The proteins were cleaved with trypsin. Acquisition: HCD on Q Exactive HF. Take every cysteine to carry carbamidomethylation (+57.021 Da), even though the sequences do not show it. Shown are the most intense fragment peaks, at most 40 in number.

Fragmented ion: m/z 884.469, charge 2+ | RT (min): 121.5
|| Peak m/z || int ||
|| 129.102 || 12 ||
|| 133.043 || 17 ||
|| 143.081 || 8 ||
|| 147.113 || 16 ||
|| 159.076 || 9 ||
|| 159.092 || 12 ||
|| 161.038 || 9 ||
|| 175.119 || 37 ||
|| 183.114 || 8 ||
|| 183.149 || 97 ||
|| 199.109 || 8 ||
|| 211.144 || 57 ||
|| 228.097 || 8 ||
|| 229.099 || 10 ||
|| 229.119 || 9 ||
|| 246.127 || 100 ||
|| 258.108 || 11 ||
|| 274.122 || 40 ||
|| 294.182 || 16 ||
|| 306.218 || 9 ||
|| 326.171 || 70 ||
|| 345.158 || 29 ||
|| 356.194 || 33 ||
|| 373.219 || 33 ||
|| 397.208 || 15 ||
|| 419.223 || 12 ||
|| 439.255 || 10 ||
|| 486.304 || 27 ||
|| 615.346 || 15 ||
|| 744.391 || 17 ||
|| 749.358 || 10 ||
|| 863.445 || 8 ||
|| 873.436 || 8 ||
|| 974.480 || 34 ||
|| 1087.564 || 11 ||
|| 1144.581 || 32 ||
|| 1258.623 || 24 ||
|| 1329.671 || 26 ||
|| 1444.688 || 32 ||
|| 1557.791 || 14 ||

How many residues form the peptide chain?
The peptide is 16 residues long.

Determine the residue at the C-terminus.
Arginine, R.

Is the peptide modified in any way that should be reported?
No, there is none to report.

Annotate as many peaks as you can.
y1 175.119; a2 183.149; internal PT 199.109; b2 211.144; internal LD 229.119; b3-H2O 306.218; internal PLD 326.171; y3-NH3 356.194; y3 373.219; internal PLDA 397.208; b4 439.255; y4 486.304; y5 615.346; y6 744.391; y7 873.436; y8 974.480; y9 1087.564; y10 1144.581; y11 1258.623; y12 1329.671; y13 1444.688; y14 1557.791

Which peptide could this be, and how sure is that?
LPLDANGLTEEELPTR - 99%

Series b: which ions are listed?
b2 and b4.